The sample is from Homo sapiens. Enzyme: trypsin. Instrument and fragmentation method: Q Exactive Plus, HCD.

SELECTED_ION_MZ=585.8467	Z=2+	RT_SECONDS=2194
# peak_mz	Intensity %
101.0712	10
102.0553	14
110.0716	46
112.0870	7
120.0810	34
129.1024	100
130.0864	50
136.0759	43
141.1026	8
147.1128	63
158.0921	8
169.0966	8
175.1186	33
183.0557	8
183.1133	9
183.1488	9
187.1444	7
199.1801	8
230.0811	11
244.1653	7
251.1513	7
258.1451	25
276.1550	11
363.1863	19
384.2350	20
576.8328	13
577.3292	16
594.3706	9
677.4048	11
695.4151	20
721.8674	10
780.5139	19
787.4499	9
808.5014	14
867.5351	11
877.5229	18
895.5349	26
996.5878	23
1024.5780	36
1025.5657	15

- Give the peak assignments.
  147.1128 (y1), 276.1550 (y2), 363.1863 (y3), 787.4499 (y7), 384.2350 (b3), 594.3706 (b5), 695.4151 (b6), 808.5014 (b7), 895.5349 (b8), 1024.5780 (b9), 129.1024 (y1-H2O), 130.0864 (y1-NH3), 258.1451 (y2-H2O), 677.4048 (b6-H2O), 877.5229 (b8-H2O), 867.5351 (a8), 996.5878 (a9), 576.8328 (precursor-H2O++), 102.0553 (E immonium), 112.0870 (R-NH3 immonium), 577.3292 (precursor-H2O++ isotope)

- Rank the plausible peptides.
  LNRPLTLSEK
Confidence: 99%

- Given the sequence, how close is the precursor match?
  Since the calculated m/z is 585.8457, the error works out to +1.7 ppm.

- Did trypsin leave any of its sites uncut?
  None.